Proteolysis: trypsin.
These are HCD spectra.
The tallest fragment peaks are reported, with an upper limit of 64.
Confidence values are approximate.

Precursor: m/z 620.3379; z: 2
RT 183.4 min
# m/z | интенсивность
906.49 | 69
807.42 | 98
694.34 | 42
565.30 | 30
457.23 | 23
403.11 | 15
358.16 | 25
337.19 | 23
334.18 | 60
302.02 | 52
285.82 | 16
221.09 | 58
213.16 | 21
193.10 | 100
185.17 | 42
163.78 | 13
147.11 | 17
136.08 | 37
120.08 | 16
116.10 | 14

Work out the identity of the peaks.
147.11 y1 +K, 337.19 y2 +W(+3.99), 565.30 y4 +DL, 694.34 y5 +E, 807.42 y6 +I, 906.49 y7 +V, 221.09 b2 +GY, 334.18 b3 +I, 193.10 a2, 185.17 int(IV-CO), 213.16 int(IV), 358.16 int(IED), 457.23 int(VIED), 136.08 immonium Y

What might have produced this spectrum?
#1 GYIVIEDLW(+3.99)K, 90%